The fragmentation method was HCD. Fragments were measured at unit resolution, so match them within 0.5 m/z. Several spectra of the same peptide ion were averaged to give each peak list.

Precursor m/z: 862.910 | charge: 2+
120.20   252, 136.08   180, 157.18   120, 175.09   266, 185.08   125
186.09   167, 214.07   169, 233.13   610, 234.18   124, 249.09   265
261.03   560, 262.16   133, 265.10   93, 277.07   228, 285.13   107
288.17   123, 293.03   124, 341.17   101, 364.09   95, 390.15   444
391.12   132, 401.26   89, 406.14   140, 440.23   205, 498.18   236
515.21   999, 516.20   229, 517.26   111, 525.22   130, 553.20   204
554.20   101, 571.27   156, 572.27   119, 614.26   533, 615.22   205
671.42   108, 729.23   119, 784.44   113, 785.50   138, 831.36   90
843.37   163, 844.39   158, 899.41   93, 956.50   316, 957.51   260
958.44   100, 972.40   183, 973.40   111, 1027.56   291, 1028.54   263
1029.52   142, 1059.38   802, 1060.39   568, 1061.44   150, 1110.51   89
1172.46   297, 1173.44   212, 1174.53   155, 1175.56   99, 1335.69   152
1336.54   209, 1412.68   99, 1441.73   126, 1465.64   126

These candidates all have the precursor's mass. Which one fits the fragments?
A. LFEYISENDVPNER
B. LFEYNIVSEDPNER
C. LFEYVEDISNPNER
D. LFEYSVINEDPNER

It's A: LFEYISENDVPNER.

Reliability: 0.99
Peak labels:
136.08	Imm-Y
175.09	y1
233.13	a2
261.03	b2
390.15	b3
391.12	b3 M+1
498.18	y4-NH3
515.21	y4
516.20	y4 M+1
525.22	a4
553.20	b4
554.20	b4 M+1
614.26	y5
615.22	y5 M+1
729.23	y6
843.37	y7
972.40	y8
973.40	y8 M+1
1059.38	y9
1060.39	y9 M+1
1172.46	y10
1173.44	y10 M+1
1335.69	y11